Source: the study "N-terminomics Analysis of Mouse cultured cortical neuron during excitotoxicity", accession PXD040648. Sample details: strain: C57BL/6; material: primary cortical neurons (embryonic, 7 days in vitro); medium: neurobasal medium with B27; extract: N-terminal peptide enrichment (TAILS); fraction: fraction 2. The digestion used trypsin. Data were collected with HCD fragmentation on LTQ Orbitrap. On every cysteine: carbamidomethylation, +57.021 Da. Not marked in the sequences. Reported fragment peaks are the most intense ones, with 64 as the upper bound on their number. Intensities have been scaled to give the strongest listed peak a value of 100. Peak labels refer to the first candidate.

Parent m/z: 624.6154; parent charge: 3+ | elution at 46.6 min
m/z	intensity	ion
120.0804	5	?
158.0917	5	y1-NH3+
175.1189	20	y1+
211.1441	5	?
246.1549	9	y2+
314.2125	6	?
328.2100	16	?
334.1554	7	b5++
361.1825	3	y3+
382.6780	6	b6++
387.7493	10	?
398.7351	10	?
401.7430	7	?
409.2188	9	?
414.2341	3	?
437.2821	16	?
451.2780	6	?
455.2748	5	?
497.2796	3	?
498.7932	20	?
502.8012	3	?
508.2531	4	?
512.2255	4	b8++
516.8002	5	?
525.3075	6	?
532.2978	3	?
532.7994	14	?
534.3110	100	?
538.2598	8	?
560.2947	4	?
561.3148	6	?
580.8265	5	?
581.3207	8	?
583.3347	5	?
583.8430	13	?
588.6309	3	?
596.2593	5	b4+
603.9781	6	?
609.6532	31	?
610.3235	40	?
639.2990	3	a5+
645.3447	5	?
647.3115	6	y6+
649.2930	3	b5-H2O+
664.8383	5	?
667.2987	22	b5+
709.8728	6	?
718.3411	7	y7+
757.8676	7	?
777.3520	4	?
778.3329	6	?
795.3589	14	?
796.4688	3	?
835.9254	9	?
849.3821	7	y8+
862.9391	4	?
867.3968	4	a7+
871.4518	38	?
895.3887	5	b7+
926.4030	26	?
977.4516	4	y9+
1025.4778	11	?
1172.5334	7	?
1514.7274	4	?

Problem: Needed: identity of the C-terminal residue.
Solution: It is arginine (R).

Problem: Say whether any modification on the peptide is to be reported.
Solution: Reportable modification: yes; acetylation on the N-terminus.

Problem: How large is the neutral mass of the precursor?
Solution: It comes to 1870.824 Da, via (m/z − 1.00728) × 3.

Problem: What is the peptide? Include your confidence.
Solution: {"(ac)-MRHEAPMQMASAQDAR": "99%"}

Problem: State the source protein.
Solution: Ras-related protein Rab-3C (Rab3c, P62823), residues 1 to 16.

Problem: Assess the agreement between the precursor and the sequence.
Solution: The m/z calculates to 624.6152, so the error is +0.4 ppm.

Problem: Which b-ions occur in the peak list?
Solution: b4, b5, b6, b7 and b8.

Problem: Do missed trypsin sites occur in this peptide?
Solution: The missed-cleavage count is 1, with no cut after R2.